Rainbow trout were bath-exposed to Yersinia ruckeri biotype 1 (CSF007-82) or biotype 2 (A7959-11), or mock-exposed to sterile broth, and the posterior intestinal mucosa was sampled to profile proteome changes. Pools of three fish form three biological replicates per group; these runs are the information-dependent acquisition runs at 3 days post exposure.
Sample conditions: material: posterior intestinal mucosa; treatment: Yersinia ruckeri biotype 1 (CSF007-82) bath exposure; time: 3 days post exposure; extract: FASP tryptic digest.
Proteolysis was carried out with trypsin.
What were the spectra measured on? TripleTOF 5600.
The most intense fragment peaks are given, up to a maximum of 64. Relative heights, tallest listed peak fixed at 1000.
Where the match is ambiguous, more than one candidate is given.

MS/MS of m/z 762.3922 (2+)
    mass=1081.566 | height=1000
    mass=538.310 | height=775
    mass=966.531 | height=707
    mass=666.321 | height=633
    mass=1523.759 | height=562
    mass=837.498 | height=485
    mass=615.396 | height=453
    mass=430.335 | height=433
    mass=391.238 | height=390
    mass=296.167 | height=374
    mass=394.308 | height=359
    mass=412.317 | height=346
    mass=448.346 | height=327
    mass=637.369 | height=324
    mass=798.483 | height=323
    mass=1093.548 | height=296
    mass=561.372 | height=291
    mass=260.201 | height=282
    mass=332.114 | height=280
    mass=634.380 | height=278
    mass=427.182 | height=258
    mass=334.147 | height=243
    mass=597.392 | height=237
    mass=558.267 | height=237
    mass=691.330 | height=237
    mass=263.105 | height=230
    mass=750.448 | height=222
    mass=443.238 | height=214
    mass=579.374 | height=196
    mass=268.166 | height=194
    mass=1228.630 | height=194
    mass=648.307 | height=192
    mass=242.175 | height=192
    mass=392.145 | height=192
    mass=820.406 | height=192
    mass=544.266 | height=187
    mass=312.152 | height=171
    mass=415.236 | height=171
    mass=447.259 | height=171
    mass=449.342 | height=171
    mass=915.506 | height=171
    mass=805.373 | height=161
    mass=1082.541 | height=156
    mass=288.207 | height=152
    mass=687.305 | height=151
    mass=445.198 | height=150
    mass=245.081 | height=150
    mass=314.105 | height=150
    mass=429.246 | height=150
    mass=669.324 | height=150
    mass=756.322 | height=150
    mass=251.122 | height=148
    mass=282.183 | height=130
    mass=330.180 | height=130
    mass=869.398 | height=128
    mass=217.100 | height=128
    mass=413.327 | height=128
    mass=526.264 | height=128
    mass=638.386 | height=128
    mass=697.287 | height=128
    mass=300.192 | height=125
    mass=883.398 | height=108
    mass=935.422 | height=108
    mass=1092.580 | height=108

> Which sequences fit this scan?
[Gln->pyro-Glu]-QIAFDESLVFMLK (99%)

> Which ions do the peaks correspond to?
{"1081.566": "y9", "538.310": "y4", "966.531": "y8", "837.498": "y7", "391.238": "y3", "637.369": "y5", "260.201": "y2", "750.448": "y6", "268.166": "a3", "1228.630": "y10", "392.145": "internal FDE", "447.259": "internal SLVF", "687.305": "b6", "445.198": "internal DESL", "756.322": "b7-H2O", "282.183": "internal SLV-H2O", "869.398": "b8-H2O", "300.192": "internal SLV"}

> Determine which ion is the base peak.
The m/z 1081.566 peak is y9, meaning the last 9 residues (DESLVFMLK), charge 1+.

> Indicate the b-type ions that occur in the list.
b6.

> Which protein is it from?
VWFA domain-containing protein (A0A8K9UYN5), residues 20 to 32; it is shared, with other genes numbering 4.